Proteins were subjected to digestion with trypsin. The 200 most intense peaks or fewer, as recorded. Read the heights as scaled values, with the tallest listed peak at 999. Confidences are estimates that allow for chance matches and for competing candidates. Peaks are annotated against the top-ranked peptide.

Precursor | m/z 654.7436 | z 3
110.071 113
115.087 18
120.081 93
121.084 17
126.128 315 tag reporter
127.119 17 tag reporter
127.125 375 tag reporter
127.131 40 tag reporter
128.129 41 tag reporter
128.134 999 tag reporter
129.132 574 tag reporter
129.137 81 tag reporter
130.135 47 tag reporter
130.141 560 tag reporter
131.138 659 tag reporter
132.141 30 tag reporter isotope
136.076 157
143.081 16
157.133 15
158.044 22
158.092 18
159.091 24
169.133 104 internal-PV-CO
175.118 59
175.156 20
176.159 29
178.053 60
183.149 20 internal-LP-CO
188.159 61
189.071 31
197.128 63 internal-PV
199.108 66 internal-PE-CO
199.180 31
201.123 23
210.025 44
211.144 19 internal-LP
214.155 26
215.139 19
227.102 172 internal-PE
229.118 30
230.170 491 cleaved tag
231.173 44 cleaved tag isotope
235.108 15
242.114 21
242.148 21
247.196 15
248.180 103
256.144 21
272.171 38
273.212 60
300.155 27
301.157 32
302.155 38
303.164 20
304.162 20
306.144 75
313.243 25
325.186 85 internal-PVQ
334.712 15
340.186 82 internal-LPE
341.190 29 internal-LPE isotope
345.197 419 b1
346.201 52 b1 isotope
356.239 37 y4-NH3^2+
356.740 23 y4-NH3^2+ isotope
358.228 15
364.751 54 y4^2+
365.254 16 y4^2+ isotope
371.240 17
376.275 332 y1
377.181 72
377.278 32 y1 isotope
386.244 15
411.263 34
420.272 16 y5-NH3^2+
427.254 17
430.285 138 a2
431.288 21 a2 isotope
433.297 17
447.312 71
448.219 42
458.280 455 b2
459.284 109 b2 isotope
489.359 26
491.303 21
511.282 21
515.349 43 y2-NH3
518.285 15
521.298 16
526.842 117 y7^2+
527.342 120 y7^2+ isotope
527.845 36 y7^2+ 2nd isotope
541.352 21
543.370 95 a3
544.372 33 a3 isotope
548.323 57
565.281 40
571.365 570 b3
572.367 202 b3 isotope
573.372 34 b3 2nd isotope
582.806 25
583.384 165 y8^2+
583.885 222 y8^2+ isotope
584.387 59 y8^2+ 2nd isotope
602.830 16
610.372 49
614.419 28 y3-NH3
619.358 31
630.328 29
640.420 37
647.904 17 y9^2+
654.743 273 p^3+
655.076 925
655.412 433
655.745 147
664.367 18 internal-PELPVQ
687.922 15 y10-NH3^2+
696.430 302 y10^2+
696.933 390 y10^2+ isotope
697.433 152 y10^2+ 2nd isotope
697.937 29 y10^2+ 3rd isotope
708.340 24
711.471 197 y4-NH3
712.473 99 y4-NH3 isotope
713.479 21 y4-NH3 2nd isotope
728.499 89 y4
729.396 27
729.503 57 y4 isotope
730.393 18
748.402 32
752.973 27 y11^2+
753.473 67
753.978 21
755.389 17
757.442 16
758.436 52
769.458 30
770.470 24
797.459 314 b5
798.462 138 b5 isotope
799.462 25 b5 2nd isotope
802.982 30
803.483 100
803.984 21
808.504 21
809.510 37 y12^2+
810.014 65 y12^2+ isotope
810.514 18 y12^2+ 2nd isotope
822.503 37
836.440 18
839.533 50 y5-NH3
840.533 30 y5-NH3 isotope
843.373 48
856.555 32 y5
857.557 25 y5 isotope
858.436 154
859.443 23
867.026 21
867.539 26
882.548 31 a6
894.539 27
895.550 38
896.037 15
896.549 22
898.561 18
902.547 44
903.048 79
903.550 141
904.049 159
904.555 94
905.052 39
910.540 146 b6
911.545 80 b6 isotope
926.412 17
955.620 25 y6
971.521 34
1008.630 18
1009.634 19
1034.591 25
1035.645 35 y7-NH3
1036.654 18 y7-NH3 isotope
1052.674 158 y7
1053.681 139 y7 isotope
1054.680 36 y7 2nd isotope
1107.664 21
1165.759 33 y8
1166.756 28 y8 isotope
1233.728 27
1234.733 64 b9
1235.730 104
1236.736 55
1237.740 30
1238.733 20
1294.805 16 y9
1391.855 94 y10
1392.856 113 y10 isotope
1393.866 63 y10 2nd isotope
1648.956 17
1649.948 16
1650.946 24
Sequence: [+229.1629]-DLLPELPVQPVRK[+229.1629]
Assignment confidence: 0.99
Mods: a TMT 6/10/11-plex tag on the N-terminus and a TMT 6/10/11-plex tag on K13; Formula: C85[13C]8H158N20[15N]2O23; Theoretical neutral mass: 1961.2079 Da; Share of listed intensity explained: 68%; Cleavages seen: 10 of 12; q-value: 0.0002; Residues the ladder does not order: P10-R12